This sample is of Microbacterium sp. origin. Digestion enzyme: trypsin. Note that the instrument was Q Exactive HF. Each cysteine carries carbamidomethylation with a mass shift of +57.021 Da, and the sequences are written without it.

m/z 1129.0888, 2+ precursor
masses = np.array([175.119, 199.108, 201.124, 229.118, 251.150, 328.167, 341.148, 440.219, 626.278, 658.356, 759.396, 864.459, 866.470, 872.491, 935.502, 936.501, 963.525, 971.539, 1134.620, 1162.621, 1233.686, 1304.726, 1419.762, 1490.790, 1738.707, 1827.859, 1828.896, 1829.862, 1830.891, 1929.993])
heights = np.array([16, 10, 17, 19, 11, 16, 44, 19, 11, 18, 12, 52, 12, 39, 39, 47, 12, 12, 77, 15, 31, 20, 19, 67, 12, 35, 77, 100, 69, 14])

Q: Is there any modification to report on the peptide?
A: Modifications to report: none.

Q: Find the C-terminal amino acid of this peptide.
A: Residue: arginine (R).

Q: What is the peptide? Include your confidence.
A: EVVPENVADAVYVLTGPELSR - near certain, 99%

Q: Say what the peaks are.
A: 175.119 is y1 | 201.124 is a2 | 229.118 is b2 | 341.148 is int(PEN) | 626.278 is int(PENVAD) | 658.356 is y6 | 759.396 is y7 | 872.491 is y8 | 971.539 is y9 | 1134.620 is y10 | 1233.686 is y11 | 1304.726 is y12 | 1419.762 is y13 | 1490.790 is y14 | 1929.993 is y18

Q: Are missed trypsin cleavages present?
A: Zero missed sites.

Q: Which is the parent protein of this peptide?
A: Short-chain dehydrogenase (RSA3_08345, A0A147F878, Microbacterium testaceum), residues 640 to 660.

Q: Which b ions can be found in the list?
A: b2.